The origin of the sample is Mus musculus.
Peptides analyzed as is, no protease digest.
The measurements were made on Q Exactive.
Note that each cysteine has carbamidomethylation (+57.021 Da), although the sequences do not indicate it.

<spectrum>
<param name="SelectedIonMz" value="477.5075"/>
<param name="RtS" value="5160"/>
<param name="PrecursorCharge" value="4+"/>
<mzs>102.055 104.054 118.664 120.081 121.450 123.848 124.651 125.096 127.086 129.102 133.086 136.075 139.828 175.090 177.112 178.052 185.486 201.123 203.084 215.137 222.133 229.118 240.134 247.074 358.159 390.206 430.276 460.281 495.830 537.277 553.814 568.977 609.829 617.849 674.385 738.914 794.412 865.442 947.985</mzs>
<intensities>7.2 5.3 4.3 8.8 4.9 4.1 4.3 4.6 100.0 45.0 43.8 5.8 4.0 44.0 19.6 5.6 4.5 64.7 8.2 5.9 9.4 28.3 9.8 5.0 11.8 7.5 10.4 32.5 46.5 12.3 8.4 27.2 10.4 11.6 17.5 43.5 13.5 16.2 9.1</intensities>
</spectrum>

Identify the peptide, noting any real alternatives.
* AMDLELQKIAEKFSQR (prob. 99%)

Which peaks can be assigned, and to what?
immonium E 102.055
immonium M 104.054
immonium F 120.081
a2 175.090
b2 203.084
int DLE 358.159
y3 390.206
y4 537.277
y9^2 553.814
y14^3 568.977
y10^2 617.849
y11^2 674.385
y12^2 738.914
y6 794.412
y7 865.442

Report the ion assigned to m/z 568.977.
The ion y14^3 gives the peak at m/z 568.977; it corresponds to the last 14 residues (DLELQKIAEKFSQR), charge 3+.